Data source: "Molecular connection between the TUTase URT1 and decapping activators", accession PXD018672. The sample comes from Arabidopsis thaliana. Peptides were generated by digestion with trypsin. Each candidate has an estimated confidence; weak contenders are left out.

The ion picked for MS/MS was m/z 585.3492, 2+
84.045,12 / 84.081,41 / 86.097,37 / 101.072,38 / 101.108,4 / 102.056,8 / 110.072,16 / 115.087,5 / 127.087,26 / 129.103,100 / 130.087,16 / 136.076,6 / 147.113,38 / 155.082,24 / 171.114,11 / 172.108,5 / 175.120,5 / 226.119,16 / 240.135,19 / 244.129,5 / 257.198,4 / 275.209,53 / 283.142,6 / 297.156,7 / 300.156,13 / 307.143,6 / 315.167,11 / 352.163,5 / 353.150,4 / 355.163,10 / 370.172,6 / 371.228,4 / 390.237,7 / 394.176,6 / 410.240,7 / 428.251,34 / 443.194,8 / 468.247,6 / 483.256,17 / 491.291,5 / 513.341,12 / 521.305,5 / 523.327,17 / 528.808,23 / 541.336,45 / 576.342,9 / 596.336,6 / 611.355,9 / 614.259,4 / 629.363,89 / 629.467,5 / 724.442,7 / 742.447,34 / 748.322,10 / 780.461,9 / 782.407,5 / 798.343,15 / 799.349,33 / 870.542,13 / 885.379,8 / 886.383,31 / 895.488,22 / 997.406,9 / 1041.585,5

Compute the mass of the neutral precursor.
A neutral mass of 1168.684 Da follows from (m/z − 1.00728) × 2.

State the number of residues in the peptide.
It has 11 residues.

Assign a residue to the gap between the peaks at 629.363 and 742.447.
The interval measures 113.084 and matches leucine or isoleucine (L/I), residue mass 113.084.

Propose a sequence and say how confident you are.
IGEKLPAADKK
Confidence in the match: near certain
Competing matches: none found

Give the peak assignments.
147.113: y1 | 275.209: y2 | 390.237: y3 | 629.363: y6 | 742.447: y7 | 870.542: y8 | 528.808: y10(2+) | 171.114: b2 | 300.156: b3 | 428.251: b4 | 541.336: b5 | 780.461: b8 | 895.488: b9 | 129.103: y1-H2O | 130.087: y1-NH3 | 257.198: y2-H2O | 611.355: y6-H2O | 724.442: y7-H2O | 491.291: y9-H2O(2+) | 410.240: b4-H2O | 523.327: b5-H2O | 513.341: a5 | 576.342: precursor-H2O(2+) | 240.135: PAA internal | 244.129: DK internal | 297.156: GEK-H2O internal | 315.167: GEK internal | 355.163: PAAD internal | 371.228: EKL internal | 483.256: PAADK internal | 84.045: imm(E-H2O) | 84.081: imm(K-NH3) | 86.097: imm(L/I) | 101.108: imm(K) | 102.056: imm(E)

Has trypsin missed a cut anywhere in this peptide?
2 left uncut: after K4 and K10.

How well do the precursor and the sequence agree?
The computed m/z is 585.3481; the error is therefore +1.9 ppm.